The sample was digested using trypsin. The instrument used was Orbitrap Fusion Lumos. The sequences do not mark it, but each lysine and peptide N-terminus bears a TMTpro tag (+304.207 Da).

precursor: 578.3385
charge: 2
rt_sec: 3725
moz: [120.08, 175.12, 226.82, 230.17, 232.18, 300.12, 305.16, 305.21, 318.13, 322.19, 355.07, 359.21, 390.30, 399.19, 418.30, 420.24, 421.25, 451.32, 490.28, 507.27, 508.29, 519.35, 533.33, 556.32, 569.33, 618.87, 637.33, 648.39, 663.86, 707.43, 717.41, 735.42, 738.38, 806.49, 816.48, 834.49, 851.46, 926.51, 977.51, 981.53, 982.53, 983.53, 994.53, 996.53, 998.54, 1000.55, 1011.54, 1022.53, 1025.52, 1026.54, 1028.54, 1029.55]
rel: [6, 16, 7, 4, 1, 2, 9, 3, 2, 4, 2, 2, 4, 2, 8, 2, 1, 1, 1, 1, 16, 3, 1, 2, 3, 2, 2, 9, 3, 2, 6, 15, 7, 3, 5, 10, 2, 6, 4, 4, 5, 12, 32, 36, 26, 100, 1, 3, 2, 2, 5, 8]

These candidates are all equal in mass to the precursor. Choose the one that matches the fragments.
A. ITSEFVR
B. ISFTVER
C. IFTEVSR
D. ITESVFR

ITESVFR, listed as D.

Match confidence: near certain
What each peak is:
mz,ion
175.12,y1
322.19,y2
421.25,y3
508.29,y4
637.33,y5
738.38,y6
418.30,b1
519.35,b2
648.39,b3
735.42,b4
834.49,b5
305.16,y2-NH3
490.28,y4-H2O
717.41,b4-H2O
816.48,b5-H2O
390.30,a1
707.43,a4
806.49,a5
569.33,p-H2O 2+
300.12,internal TES-H2O
318.13,internal TES
120.08,immonium F
305.21,whole tag